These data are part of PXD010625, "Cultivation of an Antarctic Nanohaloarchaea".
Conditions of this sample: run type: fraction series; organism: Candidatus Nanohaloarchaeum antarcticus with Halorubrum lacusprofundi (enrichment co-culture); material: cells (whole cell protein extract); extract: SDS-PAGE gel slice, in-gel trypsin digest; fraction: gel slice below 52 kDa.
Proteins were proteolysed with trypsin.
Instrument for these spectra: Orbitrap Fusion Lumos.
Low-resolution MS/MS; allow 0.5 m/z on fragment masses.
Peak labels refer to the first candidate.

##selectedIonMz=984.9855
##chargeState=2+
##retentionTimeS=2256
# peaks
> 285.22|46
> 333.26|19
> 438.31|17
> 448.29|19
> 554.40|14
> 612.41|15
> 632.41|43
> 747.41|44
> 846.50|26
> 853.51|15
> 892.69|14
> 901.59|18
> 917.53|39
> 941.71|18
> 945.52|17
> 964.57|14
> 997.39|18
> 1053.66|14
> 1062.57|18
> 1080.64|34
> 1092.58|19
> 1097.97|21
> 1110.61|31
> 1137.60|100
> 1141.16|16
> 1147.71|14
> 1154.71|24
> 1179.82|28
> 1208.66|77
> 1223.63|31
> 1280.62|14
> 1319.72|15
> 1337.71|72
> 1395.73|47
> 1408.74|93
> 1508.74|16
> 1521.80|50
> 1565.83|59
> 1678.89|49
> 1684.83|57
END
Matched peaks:
333.26	y3+ +ASR
747.41	y7+
846.50	y8+ +V
917.53	y9+ +A
1080.64	y10+ +Y
1137.60	y11+ +G
1208.66	y12+ +A
1337.71	y13+ +E
1408.74	y14+ +A
1521.80	y15+ +L
1684.83	y16+ +Y
892.69	y17++ +V
285.22	b3+ +NAV
1062.57	y10-H2O+
448.29	y4+ or b4+
632.41	y6+ or b6+
1319.72	b13-H2O+ or y13-H2O+
Candidate: NAVYLAEAGYAVDALDASR
Chance of being right: 99%
Lower-ranked matches: none
Modified residues: none
Monoisotopic mass: 1967.9589 Da
Mass error: -1.2 ppm
Matched intensity: 59%
Cleavages seen: 12 of 18
Precursor neutral mass: 1967.956 Da
Residues the ladder does not order: N1-A2, D13-D16, A17-R19